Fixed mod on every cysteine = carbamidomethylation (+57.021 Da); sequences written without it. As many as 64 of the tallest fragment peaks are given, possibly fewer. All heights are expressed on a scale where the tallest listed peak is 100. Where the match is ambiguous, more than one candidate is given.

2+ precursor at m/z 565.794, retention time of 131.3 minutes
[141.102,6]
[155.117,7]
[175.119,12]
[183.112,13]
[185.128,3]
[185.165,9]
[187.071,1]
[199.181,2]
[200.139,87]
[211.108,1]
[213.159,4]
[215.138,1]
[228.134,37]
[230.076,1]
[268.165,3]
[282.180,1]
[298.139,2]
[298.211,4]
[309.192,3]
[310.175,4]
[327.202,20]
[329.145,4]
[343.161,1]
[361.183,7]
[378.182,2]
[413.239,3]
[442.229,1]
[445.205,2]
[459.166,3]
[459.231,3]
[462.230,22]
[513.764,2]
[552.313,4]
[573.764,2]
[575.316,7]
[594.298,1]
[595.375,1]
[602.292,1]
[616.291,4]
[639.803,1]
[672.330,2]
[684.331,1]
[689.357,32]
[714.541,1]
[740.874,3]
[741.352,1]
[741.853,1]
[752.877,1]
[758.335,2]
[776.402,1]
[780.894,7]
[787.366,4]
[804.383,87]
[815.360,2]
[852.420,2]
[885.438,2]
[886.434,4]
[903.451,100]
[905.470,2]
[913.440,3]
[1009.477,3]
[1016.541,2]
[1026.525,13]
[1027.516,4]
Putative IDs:
1. NLVDNITGQ[Deamidated]R [secure]
PTMs: deamidation on Q9
Calculated mass: 1129.5728 Da
Share of listed intensity explained: 79%
Source protein: Plectin (PLEC, Q15149)
Residues: 4438-4447
Protein's organism: Homo sapiens
Order not shown by the fragments: G8-Q9
Peaks accounted for:
[141.102,6] <unknown>
[155.117,7] <unknown>
[175.119,12] <y1>
[183.112,13] <unknown>
[185.128,3] <unknown>
[185.165,9] <int(LV-CO)>
[187.071,1] <int(GQ[Deamidated])>
[199.181,2] <unknown>
[200.139,87] <a2>
[211.108,1] <b2-NH3>
[213.159,4] <int(LV)>
[215.138,1] <int(IT)>
[228.134,37] <b2>
[230.076,1] <int(DN)>
[268.165,3] <unknown>
[282.180,1] <unknown>
[298.139,2] <unknown>
[298.211,4] <unknown>
[309.192,3] <b3-H2O>
[310.175,4] <b3-NH3>
[327.202,20] <b3>
[329.145,4] <int(VDN)>
[343.161,1] <int(DNI)>
[361.183,7] <y3>
[378.182,2] <unknown>
[413.239,3] <unknown>
[442.229,1] <b4>
[445.205,2] <y4-NH3>
[459.166,3] <unknown>
[459.231,3] <unknown>
[462.230,22] <y4>
[513.764,2] <unknown>
[552.313,4] <unknown>
[573.764,2] <unknown>
[575.316,7] <y5>
[594.298,1] <unknown>
[595.375,1] <unknown>
[602.292,1] <unknown>
[616.291,4] <unknown>
[639.803,1] <unknown>
[672.330,2] <y6-NH3>
[684.331,1] <unknown>
[689.357,32] <y6>
[714.541,1] <unknown>
[740.874,3] <unknown>
[741.352,1] <unknown>
[741.853,1] <unknown>
[752.877,1] <unknown>
[758.335,2] <unknown>
[776.402,1] <unknown>
[780.894,7] <unknown>
[787.366,4] <unknown>
[804.383,87] <y7>
[815.360,2] <unknown>
[852.420,2] <unknown>
[885.438,2] <y8-H2O>
[886.434,4] <y8-NH3>
[903.451,100] <y8>
[905.470,2] <unknown>
[913.440,3] <unknown>
[1009.477,3] <unknown>
[1016.541,2] <y9>
[1026.525,13] <unknown>
[1027.516,4] <unknown>

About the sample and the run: The sample originates from Homo sapiens. Conditions of this sample: strain: U2OS; material: whole cell lysate; method: SILAC (light vs heavy arginine), Q Exactive Top10 DDA. Proteolysis: trypsin. The method of fragmentation was HCD.